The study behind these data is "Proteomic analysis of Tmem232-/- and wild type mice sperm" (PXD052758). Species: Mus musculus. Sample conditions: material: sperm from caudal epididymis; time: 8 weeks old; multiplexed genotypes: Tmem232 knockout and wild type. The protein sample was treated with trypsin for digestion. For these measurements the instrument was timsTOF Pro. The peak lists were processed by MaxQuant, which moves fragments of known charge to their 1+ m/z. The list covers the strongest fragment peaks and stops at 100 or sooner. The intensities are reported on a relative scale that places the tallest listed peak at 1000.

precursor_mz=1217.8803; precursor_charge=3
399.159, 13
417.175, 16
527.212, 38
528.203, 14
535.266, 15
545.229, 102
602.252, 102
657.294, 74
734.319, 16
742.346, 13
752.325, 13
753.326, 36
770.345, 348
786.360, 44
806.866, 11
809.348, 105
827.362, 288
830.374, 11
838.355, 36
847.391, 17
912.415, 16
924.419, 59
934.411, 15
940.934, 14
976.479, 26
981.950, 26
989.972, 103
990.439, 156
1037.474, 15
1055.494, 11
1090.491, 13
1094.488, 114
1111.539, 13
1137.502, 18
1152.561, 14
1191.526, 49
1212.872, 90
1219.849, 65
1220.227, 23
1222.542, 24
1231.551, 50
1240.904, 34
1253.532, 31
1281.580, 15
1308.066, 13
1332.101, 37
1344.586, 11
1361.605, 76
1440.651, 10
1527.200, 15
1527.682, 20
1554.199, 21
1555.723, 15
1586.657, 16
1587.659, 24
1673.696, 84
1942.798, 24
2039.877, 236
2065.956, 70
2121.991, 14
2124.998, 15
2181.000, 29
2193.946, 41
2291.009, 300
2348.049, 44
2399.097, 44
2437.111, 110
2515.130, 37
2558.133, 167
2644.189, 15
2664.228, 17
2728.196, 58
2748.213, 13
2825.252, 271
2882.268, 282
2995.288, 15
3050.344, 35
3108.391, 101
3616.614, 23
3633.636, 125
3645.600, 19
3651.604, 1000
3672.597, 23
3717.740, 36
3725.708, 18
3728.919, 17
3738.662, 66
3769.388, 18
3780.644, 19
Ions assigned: 657.29 y5; 990.44 y8 +GFE; 1137.50 y9 +F; 1586.66 y14; 1673.70 y15 +S; 1942.80 y18 +P(+15.99)GV; 2039.88 y19 +P; 2193.95 y21 +PG; 2291.01 y22 +P; 2348.05 y23 +G; 2558.13 y25 +PP(+15.99); 1308.07 y26^2 +G; 2728.20 y27 +P(+15.99); 2825.25 y28 +P; 2882.27 y29 +G; 3050.34 y31 +PA; 1554.20 y32^2 +G; 417.18 b5; 545.23 b6 +Q; 602.25 b7 +G; 770.35 b9 +PA; 827.36 b10 +G; 924.42 b11 +P; 1037.47 b12 +P(+15.99); 1094.49 b13 +G; 1191.53 b14 +P; 1361.61 b16 +P(+15.99)G; 1555.72 b18 +PP; 2065.96 b24; 2515.13 b29; 2995.29 b33; 1222.54 y24-NH3^2; 399.16 b5-H2O; 527.21 b6-H2O; 528.20 b6-NH3; 752.33 b9-H2O; 753.33 b9-NH3; 809.35 b10-H2O; 1344.59 b16-NH3; 1440.65 b17-H2O; 2644.19 b30-H2O; 742.35 a9; 3651.60 precursor; 1587.66 y14+i
Leading candidate: GSQGSQGPAGPP(+15.99)GPP(+15.99)GPPGPP(+15.99)GVSGGGYDFGFEGDFYR 0.65; GSQGSQGPAGPP(+15.99)GPP(+15.99)GPP(+15.99)GPPGVSGGGYDFGFEGDFYR 0.05
The site of the modification is ambiguous.
Precursor neutral mass: 3650.619 Da